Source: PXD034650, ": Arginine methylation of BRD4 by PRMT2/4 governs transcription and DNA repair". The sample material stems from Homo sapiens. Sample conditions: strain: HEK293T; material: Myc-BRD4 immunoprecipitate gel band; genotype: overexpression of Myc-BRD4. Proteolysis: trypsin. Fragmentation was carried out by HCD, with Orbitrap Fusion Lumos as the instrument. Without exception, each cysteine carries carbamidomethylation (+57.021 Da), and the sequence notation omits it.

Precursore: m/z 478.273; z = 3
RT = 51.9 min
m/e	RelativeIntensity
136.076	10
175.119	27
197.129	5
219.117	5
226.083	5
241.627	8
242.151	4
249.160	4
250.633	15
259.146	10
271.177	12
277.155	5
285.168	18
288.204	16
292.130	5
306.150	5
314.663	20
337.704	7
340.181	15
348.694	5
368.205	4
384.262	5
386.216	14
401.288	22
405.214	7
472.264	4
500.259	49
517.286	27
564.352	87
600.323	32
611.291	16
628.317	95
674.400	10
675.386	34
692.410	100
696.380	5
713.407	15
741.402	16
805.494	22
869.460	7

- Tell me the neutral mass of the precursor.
  1431.797 Da. Working: subtract the proton mass 1.00728 from the m/z, then multiply by 3.

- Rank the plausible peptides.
  RQTNQLQYLLR (99%)

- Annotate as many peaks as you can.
  136.076 -> imm Y, 175.119 -> y1, 241.627 -> b4-H2O++, 242.151 -> internal QL, 249.160 -> internal YL-CO, 250.633 -> b4++, 271.177 -> y2-NH3, 277.155 -> internal YL, 285.168 -> b2, 288.204 -> y2, 292.130 -> internal QY, 306.150 -> b5-NH3++, 314.663 -> b5++, 368.205 -> b3-H2O, 384.262 -> y3-NH3, 386.216 -> b3, 401.288 -> y3, 405.214 -> internal LQY, 472.264 -> a4, 500.259 -> b4, 564.352 -> y4, 600.323 -> a5, 611.291 -> b5-NH3, 628.317 -> b5, 675.386 -> y5-NH3, 692.410 -> y5, 713.407 -> a6, 741.402 -> b6, 805.494 -> y6, 869.460 -> b7

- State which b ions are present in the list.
  b2, b3, b4, b5, b6 and b7.

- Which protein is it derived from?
  Bromodomain-containing protein 4 (BRD4, O60885), residues 58 to 68.

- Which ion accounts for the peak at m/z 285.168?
  The m/z 285.168 peak is b2, meaning the first 2 residues (RQ), charge 1+.

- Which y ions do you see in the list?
  y1, y2, y3, y4, y5 and y6.